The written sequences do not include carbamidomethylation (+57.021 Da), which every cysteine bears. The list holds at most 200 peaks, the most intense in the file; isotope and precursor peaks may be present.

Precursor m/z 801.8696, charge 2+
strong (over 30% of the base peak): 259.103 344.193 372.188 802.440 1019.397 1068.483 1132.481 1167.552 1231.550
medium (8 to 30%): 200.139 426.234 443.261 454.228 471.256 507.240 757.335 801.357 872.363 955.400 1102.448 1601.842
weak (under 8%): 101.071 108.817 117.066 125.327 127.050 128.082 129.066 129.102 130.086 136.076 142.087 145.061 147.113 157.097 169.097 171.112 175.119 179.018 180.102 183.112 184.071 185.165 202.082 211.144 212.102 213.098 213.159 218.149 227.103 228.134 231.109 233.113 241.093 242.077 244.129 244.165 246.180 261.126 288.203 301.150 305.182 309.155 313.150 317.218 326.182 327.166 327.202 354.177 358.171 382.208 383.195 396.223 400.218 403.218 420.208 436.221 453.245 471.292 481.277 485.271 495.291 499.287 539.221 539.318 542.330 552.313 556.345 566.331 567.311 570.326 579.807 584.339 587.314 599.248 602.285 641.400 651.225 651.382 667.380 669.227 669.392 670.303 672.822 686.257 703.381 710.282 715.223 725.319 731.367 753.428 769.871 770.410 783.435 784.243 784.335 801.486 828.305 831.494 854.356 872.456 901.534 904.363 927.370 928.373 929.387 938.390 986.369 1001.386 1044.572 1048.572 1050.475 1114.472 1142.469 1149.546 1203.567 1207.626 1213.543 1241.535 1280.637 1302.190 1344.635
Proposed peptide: GSNIVIM[+15.9949]DSYSDSAK, very strong, 99%
Mods: oxidation on M7
Formula: C66H107N17O27S
Monoisotopic mass: 1601.7243 Da
Mass error: +0.2 ppm
Share of listed intensity explained: 73%
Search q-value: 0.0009
Neutral mass: 1601.725 Da
Order taken from the database: G1-S2
Explained peaks: 117.066: a2+, 127.050: b2-H2O+, 129.102: y1-H2O+, 130.086: y1-NH3+, 136.076: imm Y, 145.061: b2+, 147.113: y1+, 184.071: internal SN-H2O, 185.165: internal IV-CO, 200.139: y2-H2O+, 202.082: internal SN, 213.159: internal IV, 218.149: y2+, 228.134: internal NI, 231.109: a3+, 241.093: b3-H2O+, 242.077: b3-NH3+, 259.103: b3+, 261.126: internal IM[+15.9949], 305.182: y3+, 327.202: internal NIV, 344.193: a4+, 354.177: b4-H2O+, 372.188: b4+, 420.208: y4+, 443.261: a5+, 453.245: b5-H2O+, 454.228: b5-NH3+, 471.256: b5+, 507.240: y5+, 556.345: a6+, 566.331: b6-H2O+, 567.311: b6-NH3+, 584.339: b6+, 667.380: b7-CH4SO+, 670.303: y6+, 672.822: y12++, 757.335: y7+, 769.871: p-CH4SO++, 854.356: y8-H2O+, 872.363: y8+, 955.400: y9-CH4SO+, 1001.386: y9-H2O+, 1019.397: y9+, 1068.483: y10-CH4SO+, 1114.472: y10-H2O+, 1132.481: y10+, 1167.552: y11-CH4SO+, 1213.543: y11-H2O+, 1231.550: y11+, 1280.637: y12-CH4SO+, 1344.635: y12+

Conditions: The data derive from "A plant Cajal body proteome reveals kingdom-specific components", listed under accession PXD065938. The sample was obtained from Nicotiana benthamiana. Conditions of this sample: material: leaf nuclear fractions and isolated Cajal bodies; extract: fluorescence-activated sorted nuclei and particles, crosslink reversed; method: label-free, Orbitrap Exploris 480, top20 HCD; pooled peak list. Protein cleavage by trypsin. The software merged each recognised isotope cluster into one peak at charge 1.